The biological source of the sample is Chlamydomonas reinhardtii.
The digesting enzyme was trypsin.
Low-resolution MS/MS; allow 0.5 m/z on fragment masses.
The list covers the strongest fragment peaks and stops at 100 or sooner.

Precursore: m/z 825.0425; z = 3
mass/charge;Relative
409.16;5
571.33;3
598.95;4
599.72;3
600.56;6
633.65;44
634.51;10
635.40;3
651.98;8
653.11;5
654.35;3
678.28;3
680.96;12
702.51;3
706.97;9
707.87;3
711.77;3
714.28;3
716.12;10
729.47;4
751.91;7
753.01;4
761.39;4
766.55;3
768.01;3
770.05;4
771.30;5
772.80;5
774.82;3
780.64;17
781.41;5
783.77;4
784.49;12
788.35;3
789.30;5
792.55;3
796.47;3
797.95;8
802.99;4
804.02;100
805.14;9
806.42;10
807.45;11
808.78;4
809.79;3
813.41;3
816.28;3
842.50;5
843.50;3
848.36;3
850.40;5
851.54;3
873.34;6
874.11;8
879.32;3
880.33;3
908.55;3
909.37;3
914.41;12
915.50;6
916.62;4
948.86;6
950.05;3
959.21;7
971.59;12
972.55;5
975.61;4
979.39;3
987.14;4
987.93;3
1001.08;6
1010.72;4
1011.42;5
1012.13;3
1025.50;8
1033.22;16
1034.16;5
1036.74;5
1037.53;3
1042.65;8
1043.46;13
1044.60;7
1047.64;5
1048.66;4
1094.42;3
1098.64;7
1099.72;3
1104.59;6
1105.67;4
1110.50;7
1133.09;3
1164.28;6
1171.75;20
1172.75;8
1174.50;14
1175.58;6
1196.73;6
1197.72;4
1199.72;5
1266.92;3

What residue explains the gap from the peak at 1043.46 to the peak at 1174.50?
That is a gap of 131.04, so it matches methionine (M) (residue mass 131.04).

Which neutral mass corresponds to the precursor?
Evaluating 3 × (m/z − 1.00728) gives 2472.106 Da.

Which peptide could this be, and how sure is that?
{"IRTAETGLEAEKMEGGM[Oxidation]EDMMK": "98%"}

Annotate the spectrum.
409.16 = y3; 914.41 = y8; 1043.46 = y9; 1174.50 = y10; 651.98 = y11++; 751.91 = y13++; 571.33 = b5; 729.47 = b7; 842.50 = b8; 971.59 = b9; 1042.65 = b10; 716.12 = b13++; 780.64 = b14++; 1033.22 = b19++; 807.45 = y14-H2O++; 706.97 = b13-H2O++; 1171.75 = b11 or y21-H2O++; 843.50 = b8 iso1; 915.50 = y8 iso1; 972.55 = b9 iso1; 1044.60 = y9 iso1; 1175.58 = y10 iso1

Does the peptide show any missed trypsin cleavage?
Total missed: 2 (after R2 and K12).

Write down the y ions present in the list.
y3, y8, y9, y10, y11 and y13.

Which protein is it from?
Nitrogen regulatory protein PII (GLB1, A0ABF7PHF3), residues 181 to 202 (not unique: other genes encoding it, 1).